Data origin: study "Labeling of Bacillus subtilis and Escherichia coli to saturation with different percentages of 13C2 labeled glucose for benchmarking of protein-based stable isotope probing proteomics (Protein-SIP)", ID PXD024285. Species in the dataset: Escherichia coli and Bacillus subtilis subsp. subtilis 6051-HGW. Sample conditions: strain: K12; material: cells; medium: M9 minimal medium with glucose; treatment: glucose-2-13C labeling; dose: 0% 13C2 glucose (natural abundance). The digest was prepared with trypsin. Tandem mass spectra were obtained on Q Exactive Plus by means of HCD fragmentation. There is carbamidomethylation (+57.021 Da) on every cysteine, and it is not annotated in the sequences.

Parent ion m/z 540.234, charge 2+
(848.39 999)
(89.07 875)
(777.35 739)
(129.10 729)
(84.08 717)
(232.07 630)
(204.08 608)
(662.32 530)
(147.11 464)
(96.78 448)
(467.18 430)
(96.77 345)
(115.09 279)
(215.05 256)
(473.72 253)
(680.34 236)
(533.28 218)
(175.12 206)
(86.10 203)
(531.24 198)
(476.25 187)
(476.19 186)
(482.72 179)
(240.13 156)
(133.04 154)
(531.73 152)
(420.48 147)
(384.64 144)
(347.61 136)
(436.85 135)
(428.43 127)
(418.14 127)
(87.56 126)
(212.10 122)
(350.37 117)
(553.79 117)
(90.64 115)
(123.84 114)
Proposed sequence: ACADEWTAR - secure
Elemental formula: C44H66N14O16S; Monoisotopic mass: 1078.4502 Da; Protein match: Methionine synthase (metH, P13009); Protein positions: 113-121; Observed mass: 1078.453 Da
Ions assigned:
- immonium C(cam), 133.04
- y(1), 175.12
- a(2), 204.08
- b(2), 232.07
- b(4), 418.14
- precursor-17(2+), 531.73
- y(4), 533.28
- y(5), 662.32
- y(6), 777.35
- y(7), 848.39